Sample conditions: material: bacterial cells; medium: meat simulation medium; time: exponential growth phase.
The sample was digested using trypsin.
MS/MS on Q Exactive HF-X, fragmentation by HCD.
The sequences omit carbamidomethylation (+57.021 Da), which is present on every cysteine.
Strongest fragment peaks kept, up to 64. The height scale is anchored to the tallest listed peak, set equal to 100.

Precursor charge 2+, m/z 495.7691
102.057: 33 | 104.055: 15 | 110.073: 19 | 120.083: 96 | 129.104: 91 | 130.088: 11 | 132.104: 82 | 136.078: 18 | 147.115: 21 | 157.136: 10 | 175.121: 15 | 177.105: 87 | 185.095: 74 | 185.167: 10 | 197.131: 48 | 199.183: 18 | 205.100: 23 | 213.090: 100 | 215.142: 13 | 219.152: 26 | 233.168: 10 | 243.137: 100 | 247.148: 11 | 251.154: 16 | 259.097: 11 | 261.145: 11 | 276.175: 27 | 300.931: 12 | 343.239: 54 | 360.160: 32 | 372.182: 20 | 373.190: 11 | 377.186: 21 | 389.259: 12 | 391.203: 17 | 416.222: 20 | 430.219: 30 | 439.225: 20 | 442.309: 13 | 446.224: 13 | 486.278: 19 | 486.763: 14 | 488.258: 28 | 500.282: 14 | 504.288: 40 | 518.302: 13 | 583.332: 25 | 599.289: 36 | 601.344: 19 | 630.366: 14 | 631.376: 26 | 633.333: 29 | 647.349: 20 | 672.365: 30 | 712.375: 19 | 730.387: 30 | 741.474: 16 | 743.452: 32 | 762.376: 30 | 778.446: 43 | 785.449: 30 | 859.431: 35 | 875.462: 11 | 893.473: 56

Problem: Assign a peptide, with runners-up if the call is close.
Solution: PDFKLEEI, high

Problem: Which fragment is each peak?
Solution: 102.057: immonium E, 120.083: immonium F, 132.104: y1+, 185.095: a2+, 213.090: b2+, 243.137: y2-H2O+, 259.097: internal EE, 261.145: y2+, 276.175: internal FK, 360.160: b3+, 372.182: y3-H2O+, 389.259: internal FKL, 391.203: internal DFK, 430.219: b7++, 486.763: parent-H2O++, 488.258: b4+, 500.282: internal KLEE, 504.288: internal DFKL, 518.302: internal FKLE, 583.332: b5-H2O+, 601.344: b5+, 631.376: y5+, 712.375: b6-H2O+, 730.387: b6+, 778.446: y6+, 859.431: b7+, 875.462: y7-H2O+, 893.473: y7+

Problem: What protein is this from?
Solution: DNA-directed RNA polymerase subunit epsilon (rnpZA, A0A1D2KQ32, Brochothrix thermosphacta), residues 62 to 69.

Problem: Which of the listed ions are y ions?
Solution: y1, y2, y5, y6 and y7.

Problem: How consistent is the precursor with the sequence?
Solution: Since the calculated m/z is 495.7608, the error works out to +16.8 ppm.

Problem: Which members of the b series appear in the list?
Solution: b2, b3, b4, b5, b6 and b7.